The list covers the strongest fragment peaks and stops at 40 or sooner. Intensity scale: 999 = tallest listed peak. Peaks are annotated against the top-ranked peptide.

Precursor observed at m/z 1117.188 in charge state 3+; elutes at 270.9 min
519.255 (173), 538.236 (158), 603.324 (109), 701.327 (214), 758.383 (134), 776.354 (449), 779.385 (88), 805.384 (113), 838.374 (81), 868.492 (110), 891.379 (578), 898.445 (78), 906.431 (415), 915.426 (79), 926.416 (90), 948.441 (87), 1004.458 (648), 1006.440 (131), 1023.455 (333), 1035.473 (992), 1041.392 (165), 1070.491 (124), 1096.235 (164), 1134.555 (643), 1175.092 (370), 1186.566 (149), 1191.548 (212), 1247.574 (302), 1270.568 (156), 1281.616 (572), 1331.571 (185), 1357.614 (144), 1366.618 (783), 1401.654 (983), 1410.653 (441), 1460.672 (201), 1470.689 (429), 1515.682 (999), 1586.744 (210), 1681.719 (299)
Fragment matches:
603.324: y4
805.384: y6 +SD
906.431: y7 +T
1035.473: y8 +E
1281.616: y10 +FV
1410.653: y11 +E
701.327: y5-NH3
926.416: b18-NH3²⁺
Best candidate: IIGVGSAVPTHEMTNDDMAEFVETSDEWIR
Posterior probability: 0.60
Neutral mass: 3348.542 Da

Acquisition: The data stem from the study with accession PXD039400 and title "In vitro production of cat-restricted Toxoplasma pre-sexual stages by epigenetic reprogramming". Species listed for the study: Homo sapiens and Toxoplasma gondii RH. The sample: strain: RH AP2XII-1 mAID / AP2XI-2 mAID; material: infected human foreskin fibroblast cells; genotype: AP2XII-1 and AP2XI-2 conditional double knockdown (auxin-inducible degron); treatment: indole-3-acetic acid (AP2 depletion); time: 48 h; medium: DMEM with 10% fetal bovine serum. The peptides result from digestion with trypsin. Measured on Q Exactive HF.